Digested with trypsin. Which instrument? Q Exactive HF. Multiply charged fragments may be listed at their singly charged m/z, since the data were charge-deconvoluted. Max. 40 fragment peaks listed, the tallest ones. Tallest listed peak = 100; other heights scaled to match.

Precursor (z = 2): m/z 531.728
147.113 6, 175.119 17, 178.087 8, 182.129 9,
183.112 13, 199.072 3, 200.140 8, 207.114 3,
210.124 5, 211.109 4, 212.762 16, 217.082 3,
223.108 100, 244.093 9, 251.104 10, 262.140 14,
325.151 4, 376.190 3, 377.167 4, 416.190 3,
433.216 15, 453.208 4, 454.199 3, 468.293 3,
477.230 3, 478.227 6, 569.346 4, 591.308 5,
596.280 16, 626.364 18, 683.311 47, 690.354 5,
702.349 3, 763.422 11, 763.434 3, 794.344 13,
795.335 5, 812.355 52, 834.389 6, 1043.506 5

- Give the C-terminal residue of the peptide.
  Arginine (R)

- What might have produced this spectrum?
  #1 SYESYGNSR (prob. 0.99)

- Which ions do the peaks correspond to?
  175.119 y_1; 199.072 internal ES-H2O; 217.082 internal ES; 223.108 a_2; 251.104 b_2; 376.190 y_3; 416.190 y_4-NH3; 433.216 y_4; 596.280 y_5; 683.311 y_6; 794.344 y_7-H2O; 795.335 y_7-NH3; 812.355 y_7

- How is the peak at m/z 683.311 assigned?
  m/z 683.311 is y_6: the last 6 residues (SYGNSR), charge 1+.

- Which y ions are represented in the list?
  y1, y3, y4, y5, y6 and y7.

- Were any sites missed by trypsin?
  No missed sites.